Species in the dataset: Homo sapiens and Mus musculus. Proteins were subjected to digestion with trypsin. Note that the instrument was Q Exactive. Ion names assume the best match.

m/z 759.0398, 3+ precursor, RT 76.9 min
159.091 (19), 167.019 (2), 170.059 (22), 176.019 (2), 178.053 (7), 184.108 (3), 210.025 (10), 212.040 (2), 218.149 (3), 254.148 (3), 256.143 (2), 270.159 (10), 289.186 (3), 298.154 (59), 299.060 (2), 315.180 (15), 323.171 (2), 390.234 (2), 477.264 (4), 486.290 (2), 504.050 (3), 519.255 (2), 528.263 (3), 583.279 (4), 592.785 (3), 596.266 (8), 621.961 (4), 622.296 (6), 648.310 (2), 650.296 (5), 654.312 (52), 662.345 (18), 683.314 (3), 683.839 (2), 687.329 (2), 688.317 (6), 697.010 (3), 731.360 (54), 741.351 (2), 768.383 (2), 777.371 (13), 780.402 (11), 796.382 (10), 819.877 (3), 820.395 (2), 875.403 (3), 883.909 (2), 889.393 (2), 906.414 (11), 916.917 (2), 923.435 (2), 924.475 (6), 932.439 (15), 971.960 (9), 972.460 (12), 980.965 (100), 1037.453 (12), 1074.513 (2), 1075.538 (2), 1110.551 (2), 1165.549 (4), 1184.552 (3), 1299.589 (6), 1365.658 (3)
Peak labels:
159.09: Imm-W
218.15: y2
289.19: y3
298.15: b2-NH3
315.18: b2
323.17: int. PPQ
390.23: y4
477.26: y5
583.28: y11 2+
596.27: int. PPQGTD
621.96: y18 3+
622.30: y18 3+ iso1
654.31: y19 3+
662.35: y7
697.01: y20 3+
741.35: b13-NH3 2+
777.37: y8
819.88: y16 2+
875.40: y17-NH3 2+
883.91: y17 2+
889.39: y9-NH3
906.41: y9
923.44: y18-H2O 2+
932.44: y18 2+
971.96: y19-H2O 2+
972.46: y19-NH3 2+
980.97: y19 2+
1037.45: y10
1110.55: b10
1165.55: y11
1365.66: y13
Candidate peptides:
#1 WKPPQGTDSIKMEN[+0.9840]GQSTAAK - 0.99
Formula: C97H155N27O34S
Bonds covered: 15 of 20
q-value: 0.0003
Species: Homo sapiens
Observed mass: 2274.098 Da